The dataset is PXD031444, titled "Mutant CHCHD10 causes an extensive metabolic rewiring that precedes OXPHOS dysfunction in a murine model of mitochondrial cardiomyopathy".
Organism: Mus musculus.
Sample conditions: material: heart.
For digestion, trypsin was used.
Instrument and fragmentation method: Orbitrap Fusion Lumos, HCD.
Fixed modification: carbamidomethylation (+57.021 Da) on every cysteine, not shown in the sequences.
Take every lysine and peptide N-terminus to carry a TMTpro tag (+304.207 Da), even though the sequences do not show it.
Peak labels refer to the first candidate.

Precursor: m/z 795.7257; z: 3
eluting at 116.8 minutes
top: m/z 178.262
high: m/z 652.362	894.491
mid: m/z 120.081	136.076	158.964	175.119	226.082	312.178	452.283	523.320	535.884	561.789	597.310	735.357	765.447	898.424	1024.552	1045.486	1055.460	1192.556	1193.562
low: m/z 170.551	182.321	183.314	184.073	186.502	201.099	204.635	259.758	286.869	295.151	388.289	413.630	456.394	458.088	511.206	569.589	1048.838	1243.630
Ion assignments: immonium F = 120.081, immonium Y = 136.076, y(1) = 175.119, y(2)-NH3 = 295.151, y(2) = 312.178, b(1) = 452.283, b(2) = 523.320, b(3) = 652.362, y(5) = 735.357, b(4) = 765.447, b(5) = 894.491, y(6) = 898.424, y(7) = 1045.486, y(8) = 1192.556, y(8) isotope = 1193.562
Top hit: FAELENNAFFYFFEHR
Est. probability: 99%
Bond coverage: 11 of 15
Organism: Mus musculus
Neutral mass: 2384.155 Da
Stretches of unproven order: N6-A8, F12-E14